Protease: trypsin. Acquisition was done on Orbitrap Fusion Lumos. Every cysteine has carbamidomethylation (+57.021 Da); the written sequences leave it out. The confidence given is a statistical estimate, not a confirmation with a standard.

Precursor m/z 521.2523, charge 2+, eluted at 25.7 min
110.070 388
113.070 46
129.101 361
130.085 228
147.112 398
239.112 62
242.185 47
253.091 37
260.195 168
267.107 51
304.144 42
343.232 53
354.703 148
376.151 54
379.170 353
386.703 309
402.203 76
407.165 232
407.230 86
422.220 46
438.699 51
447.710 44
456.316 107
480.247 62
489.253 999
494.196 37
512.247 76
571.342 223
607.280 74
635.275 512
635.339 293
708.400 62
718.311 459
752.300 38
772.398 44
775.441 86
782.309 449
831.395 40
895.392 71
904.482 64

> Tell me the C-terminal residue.
Lysine (K).

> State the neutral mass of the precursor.
A neutral mass of 1040.490 Da follows from (m/z − 1.00728) × 2.

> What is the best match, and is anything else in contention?
  (pyro)-QSAHDLM(ox)IK (0.99)

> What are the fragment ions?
{"prec-CH4SO++": 489.25, "b6": 635.28, "b7-CH4SO": 718.31, "b7": 782.31, "y1": 147.11, "H immonium": 110.07, "y1-H2O": 129.10, "a4": 379.17, "y6++": 386.70, "y5": 635.34, "b4": 407.17, "y1-NH3": 130.09, "y5-CH4SO": 571.34, "y2": 260.20, "y6-CH4SO++": 354.70, "y4-CH4SO": 456.32, "y3": 407.23, "prec-H2O++": 512.25, "a6": 607.28, "b8": 895.39, "y6-CH4SO": 708.40, "internal DLM(ox)": 376.15, "y3-CH4SO": 343.23, "y2-H2O": 242.19, "y7++": 422.22, "y6": 772.40, "b8-CH4SO": 831.40, "internal HD": 253.09}

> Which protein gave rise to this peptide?
Uncharacterized protein (Fjoh_0504, A5FMM2), residues 283 to 291.

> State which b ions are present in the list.
b4, b6, b7 and b8.

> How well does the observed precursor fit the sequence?
The calculated m/z equals 521.2553; accordingly, the error equals -5.8 ppm.